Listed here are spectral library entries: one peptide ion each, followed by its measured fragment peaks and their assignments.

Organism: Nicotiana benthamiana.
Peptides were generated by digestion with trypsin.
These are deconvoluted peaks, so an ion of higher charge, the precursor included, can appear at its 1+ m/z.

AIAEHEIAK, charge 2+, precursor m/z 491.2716
```
[101.071, 3];
[102.055, 1] imm. E;
[110.072, 7] imm. H;
[114.043, 2];
[129.102, 13] y1-H2O;
[130.086, 9] y1-NH3;
[136.076, 9];
[147.113, 13] y1;
[157.134, 100] a2;
[173.092, 3] internal AE-CO;
[175.119, 3];
[185.128, 29] b2;
[199.180, 1];
[200.139, 1] y2-H2O;
[201.087, 3] internal AE;
[207.113, 3];
[213.897, 3];
[218.150, 7] y2;
[234.145, 1];
[235.108, 1];
[244.165, 1];
[249.098, 1] internal EH-H2O;
[249.160, 2];
[256.165, 5] b3;
[267.109, 5] internal EH;
[331.234, 4] y3;
[338.146, 4] internal AEH;
[354.687, 1] y6-H2O 2+;
[362.181, 1] internal HEI-H2O;
[380.193, 3] internal HEI;
[396.151, 3] internal EHE;
[444.220, 2];
[451.230, 3] internal IAEH;
[460.277, 6] y4;
[467.188, 16] internal AEHE;
[509.235, 1] internal EHEI;
[522.266, 2] b5;
[552.277, 3];
[560.278, 1];
[562.261, 1];
[578.277, 1];
[580.272, 19];
[597.335, 18] y5;
[623.315, 2] a6;
[651.309, 21] b6;
[708.368, 2] y6-H2O;
[719.367, 4];
[726.378, 13] y6;
[736.399, 1] a7;
[746.398, 3];
[756.326, 2];
[764.394, 5] b7;
[779.405, 2] y7-H2O;
[797.415, 81] y7;
[817.435, 2];
[835.431, 3] b8;
[910.500, 5] y8;
[981.537, 5] precursor
```
Conf.: confident

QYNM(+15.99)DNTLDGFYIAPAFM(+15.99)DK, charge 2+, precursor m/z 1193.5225
```
[101.071, 3] a1;
[120.081, 1] imm. F;
[129.102, 2] y1-H2O;
[130.086, 2] y1-NH3;
[136.076, 6] imm. Y;
[138.055, 2];
[147.113, 5] y1;
[169.097, 3] internal AP;
[198.087, 2];
[204.087, 2];
[215.139, 1] internal TL;
[228.134, 5];
[230.114, 2];
[247.108, 3];
[262.086, 2] internal NM(+15.99);
[262.140, 5] y2;
[264.134, 4] a2;
[274.118, 1] b2-H2O;
[275.103, 3] b2-NH3;
[279.097, 1];
[284.157, 1];
[292.129, 4] b2;
[329.182, 1] internal NTL;
[331.176, 2];
[343.129, 1];
[345.177, 3] y3-CH4SO;
[348.119, 2];
[377.113, 4] internal NM(+15.99)D;
[385.172, 2];
[388.161, 2] b3-H2O;
[389.146, 9] b3-NH3;
[399.202, 2];
[406.172, 3] b3;
[409.175, 9] y3;
[444.188, 1];
[463.201, 1] internal PAFM(+15.99);
[491.156, 2] internal NM(+15.99)DN;
[492.245, 5] y4-CH4SO;
[514.230, 2];
[515.283, 1];
[536.180, 5] b4-NH3;
[556.244, 12] y4;
[563.281, 1] y5-CH4SO;
[578.229, 5] internal PAFM(+15.99)D;
[586.226, 1];
[587.209, 2];
[627.281, 3] y5;
[634.181, 1];
[642.323, 2];
[649.265, 3];
[650.223, 2] b5-H2O;
[651.205, 4] b5-NH3;
[660.336, 40] y6-CH4SO;
[668.234, 2] b5;
[701.252, 2];
[702.832, 2];
[706.323, 3] y6-H2O;
[720.231, 2];
[724.334, 100] y6;
[731.373, 22] y7-CH4SO;
[747.238, 1];
[748.225, 2];
[765.252, 3] b6-NH3;
[777.359, 4] y7-H2O;
[784.290, 2];
[795.371, 57] y7;
[802.303, 2];
[820.313, 1];
[822.273, 2];
[844.457, 4] y8-CH4SO;
[848.288, 10];
[865.315, 1] b7-H2O;
[866.299, 12] b7-NH3;
[908.455, 10] y8;
[934.362, 2];
[943.365, 2];
[961.374, 4];
[978.400, 2] b8-H2O;
[979.385, 2] b8-NH3;
[1007.521, 4] y9-CH4SO;
[1029.429, 3];
[1064.500, 1];
[1071.518, 16] y9;
[1093.423, 5] b9-H2O;
[1154.588, 2] y10-CH4SO;
[1165.552, 1];
[1185.018, 1] precursor-NH3 2+;
[1211.610, 7] y11-CH4SO;
[1218.585, 3] y10;
[1275.609, 13] y11;
[1280.487, 1];
[1326.635, 5] y12-CH4SO;
[1390.636, 9] y12;
[1439.715, 2] y13-CH4SO;
[1503.718, 6] y13;
[1509.660, 1];
[1580.708, 1];
[1604.766, 2] y14;
[1644.692, 2] b14-H2O;
[2305.028, 2]
```
Conf.: confident

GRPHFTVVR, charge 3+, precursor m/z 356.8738
```
[102.055, 2];
[103.055, 2];
[110.072, 9] imm. H;
[112.087, 2] imm. R-NH3;
[115.087, 5];
[116.071, 2];
[120.081, 100] imm. F;
[129.102, 16];
[130.086, 3];
[136.076, 6];
[140.082, 2];
[142.098, 3];
[143.118, 2];
[147.113, 5];
[155.118, 1];
[158.092, 5] y1-NH3;
[166.061, 2];
[169.097, 2];
[169.134, 1];
[170.060, 3];
[171.149, 2] internal VV-CO;
[173.128, 4] internal TV-CO;
[175.119, 29] y1;
[176.107, 3];
[180.077, 1];
[181.103, 1];
[183.113, 3] internal TV-H2O;
[183.149, 1];
[185.165, 6];
[187.108, 1];
[187.144, 2];
[196.144, 3];
[197.103, 9] b2-NH3;
[197.129, 3];
[199.144, 1] internal VV;
[200.139, 6];
[201.123, 5] internal TV;
[207.124, 2] internal PH-CO;
[210.627, 52];
[214.130, 9] b2;
[214.155, 2];
[214.757, 5];
[221.128, 6] internal FT-CO;
[224.139, 1];
[224.624, 13] b4 2+;
[225.098, 3];
[228.134, 1];
[231.113, 2] internal FT-H2O;
[235.119, 4] internal PH;
[236.648, 2];
[242.150, 2];
[244.165, 1];
[249.123, 3] internal FT;
[257.161, 9] y2-NH3;
[274.187, 15] y2;
[288.203, 2];
[289.141, 2];
[293.172, 2] b3-H2O;
[302.182, 2] y5-H2O 2+;
[321.189, 1];
[330.181, 1];
[338.183, 2];
[339.202, 1];
[373.256, 31] y3;
[379.719, 2] y6 2+;
[420.247, 20] a4;
[430.277, 4];
[448.242, 79] b4;
[456.293, 3] y4-H2O;
[471.293, 1];
[472.288, 8];
[474.304, 74] y4;
[484.288, 6];
[485.779, 1];
[502.298, 5];
[567.315, 11] a5;
[595.310, 6] b5;
[601.294, 9];
[601.366, 1];
[603.361, 7] y5-H2O;
[614.326, 21];
[621.372, 25] y5;
[678.347, 4] b6-H2O;
[696.358, 5] b6;
[742.420, 5];
[777.418, 2] b7-H2O;
[855.484, 2] y7;
[1050.596, 5];
[1068.605, 7] precursor
```
Conf.: confident

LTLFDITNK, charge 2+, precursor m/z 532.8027
```
[101.071, 4];
[102.055, 7];
[109.065, 4];
[110.072, 6];
[111.081, 5];
[113.060, 3];
[115.076, 3];
[120.045, 4];
[120.081, 62] imm. F;
[123.081, 15];
[123.117, 3];
[125.107, 9];
[129.102, 30] y1-H2O;
[130.065, 13];
[130.086, 12] y1-NH3;
[132.102, 7];
[136.076, 19];
[137.096, 3];
[139.075, 3];
[142.123, 31];
[143.118, 3];
[146.060, 8];
[147.113, 21] y1;
[152.082, 9];
[152.107, 18];
[153.091, 3];
[155.107, 3];
[157.134, 3];
[159.092, 16];
[162.091, 4];
[163.086, 3];
[165.102, 3];
[169.086, 6];
[169.134, 13];
[170.060, 3];
[172.990, 10];
[174.055, 5];
[175.119, 6];
[183.149, 7];
[187.144, 100] a2;
[189.992, 5];
[191.000, 3];
[192.066, 32];
[197.128, 38] b2-H2O;
[199.071, 3];
[199.180, 4];
[201.123, 7] internal DI-CO;
[209.092, 31];
[213.021, 4];
[215.139, 56] b2;
[226.119, 6];
[227.081, 3];
[228.008, 5];
[229.118, 6] internal DI;
[230.024, 9];
[233.165, 14];
[239.128, 6];
[244.129, 4] y2-NH3;
[245.047, 7];
[246.019, 5];
[261.155, 21] y2;
[263.103, 8] internal FD;
[283.065, 6];
[297.135, 7];
[310.212, 23] b3-H2O;
[330.166, 3] internal DIT;
[333.192, 5];
[343.140, 3];
[345.177, 5] y3-NH3;
[356.160, 4];
[361.186, 4];
[362.203, 36] y3;
[376.186, 16] internal LFD;
[438.319, 4];
[459.224, 6];
[461.276, 4];
[466.313, 6];
[475.288, 23] b4;
[477.234, 10] internal TLFD;
[482.236, 12];
[500.247, 5];
[572.306, 3] b5-H2O;
[585.387, 6];
[590.315, 54] b5;
[613.382, 12];
[664.377, 7];
[682.388, 6];
[692.372, 15];
[703.031, 4];
[710.384, 9];
[737.383, 90] y6;
[811.446, 6];
[829.457, 11];
[833.442, 3] y7-NH3;
[839.441, 7];
[850.467, 94] y7;
[857.452, 11];
[874.481, 3];
[951.514, 39] y8;
[961.499, 7]
```
Conf.: confident